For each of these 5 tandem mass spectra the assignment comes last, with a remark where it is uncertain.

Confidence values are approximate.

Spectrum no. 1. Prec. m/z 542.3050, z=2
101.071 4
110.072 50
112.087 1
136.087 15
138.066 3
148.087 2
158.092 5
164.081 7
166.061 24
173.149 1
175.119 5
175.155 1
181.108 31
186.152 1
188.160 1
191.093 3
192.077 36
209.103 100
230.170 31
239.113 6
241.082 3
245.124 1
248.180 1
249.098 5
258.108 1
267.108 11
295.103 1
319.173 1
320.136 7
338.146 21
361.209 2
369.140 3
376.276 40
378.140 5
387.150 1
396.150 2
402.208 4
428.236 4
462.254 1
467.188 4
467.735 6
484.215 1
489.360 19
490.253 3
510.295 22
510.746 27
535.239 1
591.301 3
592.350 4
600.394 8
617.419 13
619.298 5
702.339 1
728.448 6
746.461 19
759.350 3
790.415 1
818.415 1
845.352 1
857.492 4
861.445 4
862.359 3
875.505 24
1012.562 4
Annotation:
mz,ion
376.276,y(1)
489.360,y(2)
617.419,y(3)
746.461,y(4)
875.505,y(5)
1012.562,y(6)
209.103,b(2)
338.146,b(3)
467.188,b(4)
600.394,y(3)-NH3
728.448,y(4)-H2O
857.492,y(5)-H2O
191.093,b(2)-H2O
320.136,b(3)-H2O
181.108,a(2)
239.113,int(HE-CO)
249.098,int(HE-H2O)
258.108,int(EQ)
267.108,int(HE)
369.140,int(EEQ-H2O)
378.140,int(HEE-H2O)
387.150,int(EEQ)
396.150,int(HEE)
101.071,Imm-Q
110.072,Imm-H
230.170,tag ion
Assignment: AHEEQLK[+229.1629], probability 99%
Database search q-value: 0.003
Source protein: Plectin (PLEC, Q15149)
Precursor neutral mass: 1082.595 Da

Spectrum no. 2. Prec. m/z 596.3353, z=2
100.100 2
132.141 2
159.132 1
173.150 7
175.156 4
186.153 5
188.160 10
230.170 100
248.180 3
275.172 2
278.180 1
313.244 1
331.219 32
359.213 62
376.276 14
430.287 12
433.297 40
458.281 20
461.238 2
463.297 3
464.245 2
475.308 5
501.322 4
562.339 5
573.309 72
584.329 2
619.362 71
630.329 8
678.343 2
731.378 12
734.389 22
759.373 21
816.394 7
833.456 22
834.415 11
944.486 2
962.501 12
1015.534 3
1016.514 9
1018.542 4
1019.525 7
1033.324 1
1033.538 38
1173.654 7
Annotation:
mz,ion
376.276,y(1)
433.297,y(2)
562.339,y(3)
619.362,y(4)
734.389,y(5)
833.456,y(6)
359.213,b(1)
458.281,b(2)
573.309,b(3)
630.329,b(4)
759.373,b(5)
816.394,b(6)
331.219,a(1)
430.287,a(2)
731.378,a(5)
230.170,tag ion
Assignment: [+229.1629]-EVDGEGK[+229.1629], probability 99%
Source protein: Dipeptidyl peptidase 3 (DPP3, Q9NY33)
Precursor neutral mass: 1190.656 Da

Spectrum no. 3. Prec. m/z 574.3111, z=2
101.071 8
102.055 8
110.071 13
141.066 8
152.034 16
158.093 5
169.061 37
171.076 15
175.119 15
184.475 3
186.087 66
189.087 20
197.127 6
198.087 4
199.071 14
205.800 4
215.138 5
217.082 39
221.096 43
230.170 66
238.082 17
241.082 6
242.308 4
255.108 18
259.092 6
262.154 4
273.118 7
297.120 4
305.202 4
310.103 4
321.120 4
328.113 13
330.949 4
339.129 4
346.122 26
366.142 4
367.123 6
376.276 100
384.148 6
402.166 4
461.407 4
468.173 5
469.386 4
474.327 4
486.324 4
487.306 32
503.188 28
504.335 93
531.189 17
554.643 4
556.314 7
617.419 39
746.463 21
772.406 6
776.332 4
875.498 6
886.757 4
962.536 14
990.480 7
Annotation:
mz,ion
376.276,y(1)
504.335,y(2)
617.419,y(3)
746.463,y(4)
875.498,y(5)
962.536,y(6)
186.087,b(2)
273.118,b(3)
402.166,b(4)
486.324,y(2)-H2O
487.306,y(2)-NH3
169.061,b(2)-NH3
255.108,b(3)-H2O
384.148,b(4)-H2O
158.093,a(2)
189.087,int(SE-CO)
199.071,int(SE-H2O)
217.082,int(SE)
241.082,int(EE-H2O)
259.092,int(EE)
328.113,int(SEE-H2O)
346.122,int(SEE)
101.071,Imm-Q
102.055,Imm-E
230.170,tag ion
Assignment: GQSEEIQK[+229.1629], probability 99%
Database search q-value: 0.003
Source protein: Large ribosomal subunit protein eL24 (RPL24, P83731)
Precursor neutral mass: 1146.608 Da

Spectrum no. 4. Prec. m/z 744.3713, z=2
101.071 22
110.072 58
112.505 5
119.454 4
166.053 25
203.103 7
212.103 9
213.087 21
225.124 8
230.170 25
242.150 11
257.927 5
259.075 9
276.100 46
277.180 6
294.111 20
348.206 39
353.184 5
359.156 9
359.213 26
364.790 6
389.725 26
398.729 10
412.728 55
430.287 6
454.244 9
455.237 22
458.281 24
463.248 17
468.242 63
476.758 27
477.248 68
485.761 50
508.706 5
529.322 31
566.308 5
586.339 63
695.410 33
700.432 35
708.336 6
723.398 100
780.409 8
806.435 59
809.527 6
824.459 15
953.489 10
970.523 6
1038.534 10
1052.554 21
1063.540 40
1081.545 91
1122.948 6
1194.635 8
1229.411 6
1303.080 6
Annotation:
mz,ion
166.053,y(1)
294.111,y(2)
359.213,b(1)
458.281,b(2)
529.322,b(3)
586.339,b(4)
723.398,b(5)
412.728,b(6)++
953.489,b(7)
477.248,b(7)++
1081.545,b(8)
1194.635,b(9)
276.100,y(2)-H2O
806.435,b(6)-H2O
468.242,b(7)-H2O++
1063.540,b(8)-H2O
430.287,a(2)
242.150,int(QL)
359.156,int(TEQ)
101.071,Imm-Q
110.072,Imm-H
230.170,tag ion
Assignment: [+229.1629]-EVAGHTEQLQM[+15.9949], probability 99%
Source protein: Keratin, type I cytoskeletal 19 (KRT19, P08727)
Precursor neutral mass: 1486.728 Da

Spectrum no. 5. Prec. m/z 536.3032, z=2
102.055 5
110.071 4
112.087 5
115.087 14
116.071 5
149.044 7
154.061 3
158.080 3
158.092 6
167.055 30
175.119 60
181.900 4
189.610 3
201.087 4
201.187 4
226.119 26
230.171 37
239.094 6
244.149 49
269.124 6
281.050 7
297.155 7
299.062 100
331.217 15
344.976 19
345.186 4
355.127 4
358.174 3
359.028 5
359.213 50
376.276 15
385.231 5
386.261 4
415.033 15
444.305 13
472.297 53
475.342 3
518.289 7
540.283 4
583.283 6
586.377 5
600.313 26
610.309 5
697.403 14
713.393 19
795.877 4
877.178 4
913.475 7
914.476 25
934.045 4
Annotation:
mz,ion
175.119,y(1)
600.313,y(5)
713.393,y(6)
359.213,b(1)
472.297,b(2)
697.403,b(4)
158.092,y(1)-NH3
358.174,y(3)-NH3
583.283,y(5)-NH3
331.217,a(1)
444.305,a(2)
297.155,int(PQA)
102.055,Imm-E
112.087,Imm-R-NH3
230.171,tag ion
Assignment: [+229.1629]-EIPQAER, probability 50%
Precursor neutral mass: 1070.592 Da

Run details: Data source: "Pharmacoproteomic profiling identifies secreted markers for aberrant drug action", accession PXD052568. Source organism: Homo sapiens. Recorded for this sample: strain: HepaRG. Protein cleavage by trypsin.